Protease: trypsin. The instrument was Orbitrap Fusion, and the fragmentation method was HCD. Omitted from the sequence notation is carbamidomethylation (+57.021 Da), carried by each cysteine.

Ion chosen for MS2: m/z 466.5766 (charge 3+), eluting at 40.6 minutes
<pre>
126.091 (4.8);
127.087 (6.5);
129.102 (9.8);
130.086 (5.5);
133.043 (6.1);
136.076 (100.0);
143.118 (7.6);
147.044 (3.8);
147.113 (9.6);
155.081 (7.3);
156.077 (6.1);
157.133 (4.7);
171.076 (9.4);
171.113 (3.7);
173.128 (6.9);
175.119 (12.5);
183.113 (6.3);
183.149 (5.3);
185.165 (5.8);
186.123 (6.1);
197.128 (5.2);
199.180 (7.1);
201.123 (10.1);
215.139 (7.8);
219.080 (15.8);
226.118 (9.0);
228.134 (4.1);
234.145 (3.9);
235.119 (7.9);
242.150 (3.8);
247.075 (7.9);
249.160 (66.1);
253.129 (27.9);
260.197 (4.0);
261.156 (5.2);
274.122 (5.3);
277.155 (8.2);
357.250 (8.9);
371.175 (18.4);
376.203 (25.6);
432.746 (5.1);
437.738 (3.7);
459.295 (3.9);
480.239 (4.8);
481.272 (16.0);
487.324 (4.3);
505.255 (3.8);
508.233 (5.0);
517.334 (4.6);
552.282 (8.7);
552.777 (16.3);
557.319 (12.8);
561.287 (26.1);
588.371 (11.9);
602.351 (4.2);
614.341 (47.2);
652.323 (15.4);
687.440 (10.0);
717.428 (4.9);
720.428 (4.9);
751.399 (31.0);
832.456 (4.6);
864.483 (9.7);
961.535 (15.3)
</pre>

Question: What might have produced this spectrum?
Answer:
* YICPLHGPVWR (99%)

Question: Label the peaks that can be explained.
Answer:
imm. Y 136.076
a2 249.160
y5 614.341
y6 751.399
y9^2 561.287
y6^2 376.203
internal ICP 371.175
y9-17^2 552.777
y8^2 481.272
y8 961.535
y4 557.319
y1 175.119
y7 864.483
b2 277.155
internal GP 155.081
internal GP-28 127.087
imm. C(cam) 133.043
internal IC 274.122
internal PV 197.128
y7^2 432.746
internal CPLH 508.233

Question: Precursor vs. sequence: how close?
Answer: Theoretical m/z = 466.5764, thus error = +0.4 ppm.

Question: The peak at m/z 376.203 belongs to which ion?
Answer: m/z: 376.203 | Ion: y6^2 | Description: the last 6 residues (HGPVWR), charge 2+